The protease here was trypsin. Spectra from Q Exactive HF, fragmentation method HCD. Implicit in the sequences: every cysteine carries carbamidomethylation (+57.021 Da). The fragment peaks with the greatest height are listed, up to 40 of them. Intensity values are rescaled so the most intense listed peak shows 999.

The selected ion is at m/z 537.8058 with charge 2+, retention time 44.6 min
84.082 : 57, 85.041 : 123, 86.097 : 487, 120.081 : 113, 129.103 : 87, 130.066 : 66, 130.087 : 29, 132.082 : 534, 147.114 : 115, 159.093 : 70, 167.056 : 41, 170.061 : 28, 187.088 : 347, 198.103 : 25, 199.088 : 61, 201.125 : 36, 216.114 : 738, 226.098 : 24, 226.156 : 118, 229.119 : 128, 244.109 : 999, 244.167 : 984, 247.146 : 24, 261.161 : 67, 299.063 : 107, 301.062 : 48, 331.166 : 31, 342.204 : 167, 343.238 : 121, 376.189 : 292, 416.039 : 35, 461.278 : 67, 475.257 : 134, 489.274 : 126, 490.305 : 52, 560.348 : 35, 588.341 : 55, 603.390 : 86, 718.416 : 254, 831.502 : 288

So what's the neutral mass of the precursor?
Evaluating 2 × (m/z − 1.00728) gives 1073.597 Da.

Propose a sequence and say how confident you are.
GWIDLFVPK [99%]

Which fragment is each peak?
147.114 (y1) | 244.167 (y2) | 343.238 (y3) | 490.305 (y4) | 603.390 (y5) | 718.416 (y6) | 831.502 (y7) | 244.109 (b2) | 129.103 (y1-18) | 130.087 (y1-17) | 226.156 (y2-18) | 226.098 (b2-18) | 216.114 (a2) | 201.125 (int(ID-28)) | 229.119 (int(ID)) | 247.146 (int(FV)) | 261.161 (int(LF)) | 342.204 (int(IDL)) | 376.189 (int(DLF)) | 475.257 (int(DLFV)) | 489.274 (int(IDLF)) | 84.082 (immonium K-17) | 86.097 (immonium L/I) | 120.081 (immonium F) | 159.093 (immonium W)

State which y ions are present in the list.
y1, y2, y3, y4, y5, y6 and y7.

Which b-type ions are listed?
b2.

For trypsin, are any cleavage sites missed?
None were missed.